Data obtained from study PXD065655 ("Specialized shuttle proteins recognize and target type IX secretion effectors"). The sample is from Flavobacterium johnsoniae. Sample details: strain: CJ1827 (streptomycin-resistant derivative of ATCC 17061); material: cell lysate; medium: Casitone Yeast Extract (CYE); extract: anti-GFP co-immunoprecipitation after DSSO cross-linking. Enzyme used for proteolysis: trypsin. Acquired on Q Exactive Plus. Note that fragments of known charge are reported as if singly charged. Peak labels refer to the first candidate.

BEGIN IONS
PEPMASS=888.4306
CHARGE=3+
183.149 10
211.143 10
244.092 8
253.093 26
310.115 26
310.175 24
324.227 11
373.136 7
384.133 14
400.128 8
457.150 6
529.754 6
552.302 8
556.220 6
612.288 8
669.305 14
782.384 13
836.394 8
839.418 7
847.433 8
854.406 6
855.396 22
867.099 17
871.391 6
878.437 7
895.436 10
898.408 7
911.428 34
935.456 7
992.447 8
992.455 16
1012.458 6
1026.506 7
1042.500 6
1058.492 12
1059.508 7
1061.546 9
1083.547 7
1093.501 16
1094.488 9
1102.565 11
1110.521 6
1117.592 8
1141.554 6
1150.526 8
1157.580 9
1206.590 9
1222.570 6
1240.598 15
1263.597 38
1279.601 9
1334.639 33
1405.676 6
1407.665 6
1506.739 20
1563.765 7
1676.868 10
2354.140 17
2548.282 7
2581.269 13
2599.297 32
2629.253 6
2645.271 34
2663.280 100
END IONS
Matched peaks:
ion	m/z
b2+	310.115
y2+	310.175
b3+	457.150
b8++	529.754
y4+	552.302
b4+	556.220
b5+	669.305
b6+	782.384
b7-CH4SO+	847.433
y7+	855.396
precursor-CH4SO+++	867.099
b7+	911.428
y8+	992.447
b8+	1058.492
y9+	1093.501
b9+	1157.580
y10+	1206.590
b10-H2O+	1240.598
y11+	1263.597
y12+	1334.639
y13+	1405.676
y14+	1506.739
b21+	2354.140
precursor+	2663.280
Ranked matches:
#1 (cam)-DHM(ox)VLLEFVTAAGITHGMDELYK (0.30)
#2 DH(cam)M(ox)VLLEFVTAAGITHGMDELYK (0.25)
#3 D(cam)HM(ox)VLLEFVTAAGITHGMDELYK (0.20)
Observed mass: 2662.270 Da